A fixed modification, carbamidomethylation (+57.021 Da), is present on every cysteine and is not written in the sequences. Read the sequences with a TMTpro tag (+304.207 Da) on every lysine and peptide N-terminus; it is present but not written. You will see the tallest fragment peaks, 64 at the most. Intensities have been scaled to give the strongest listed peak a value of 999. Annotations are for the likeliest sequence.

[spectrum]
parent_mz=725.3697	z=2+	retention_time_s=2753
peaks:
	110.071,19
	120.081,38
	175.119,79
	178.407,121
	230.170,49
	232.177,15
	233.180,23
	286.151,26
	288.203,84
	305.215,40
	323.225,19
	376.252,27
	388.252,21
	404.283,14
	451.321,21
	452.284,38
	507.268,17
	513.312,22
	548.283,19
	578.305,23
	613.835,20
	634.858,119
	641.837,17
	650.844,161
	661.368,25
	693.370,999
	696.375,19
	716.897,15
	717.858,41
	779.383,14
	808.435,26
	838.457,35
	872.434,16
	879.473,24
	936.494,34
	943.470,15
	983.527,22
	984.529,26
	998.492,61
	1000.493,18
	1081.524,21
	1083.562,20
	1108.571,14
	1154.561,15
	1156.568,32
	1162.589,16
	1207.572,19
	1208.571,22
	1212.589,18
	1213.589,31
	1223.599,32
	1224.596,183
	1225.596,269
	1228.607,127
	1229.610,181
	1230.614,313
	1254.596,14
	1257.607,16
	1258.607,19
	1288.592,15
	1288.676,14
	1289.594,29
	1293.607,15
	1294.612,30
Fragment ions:
175.119 → y1 +R
507.268 → y4 +GFQ
578.305 → y5 +A
838.457 → y7 +LF
998.492 → y8 +C
872.434 → b4
943.470 → b5 +A
1000.493 → b6 +G
286.151 → y2-NH3
548.283 → b2-CH4SO
661.368 → b3-CH4SO
808.435 → b4-CH4SO
879.473 → b5-CH4SO
936.494 → b6-CH4SO
1083.562 → b7-CH4SO
1257.607 → b8-H2O
693.370 → precursor-CH4SO^2
120.081 → immonium F
305.215 → tag ion
1258.607 → b8-H2O isotope
Suggested sequence: M[+15.9949]CLFAGFQR (highly likely, 90%)
Chemical formula: C58[13C]7H101N15[15N]2O16S2; Monoisotopic mass: 1448.7229 Da; Mass error: +1.3 ppm; Cleavages seen: 6 of 8; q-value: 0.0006; Protein's organism: Homo sapiens; Observed mass: 1448.725 Da; Stretches of unproven order: L3-F4, F7-Q8

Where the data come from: The sample originates from Homo sapiens. Sample conditions: strain: HCT116; material: cell lysate; extract: soluble fraction after 48-58 °C heat gradient; multiplexed treatments: water control, O-acetyl-ADP-ribose, ADP-ribose, nicotinamide, NAD, AMP (1 mM each). Proteins were subjected to digestion with trypsin. The instrument in this experiment was Orbitrap Fusion Lumos; ions were fragmented by HCD.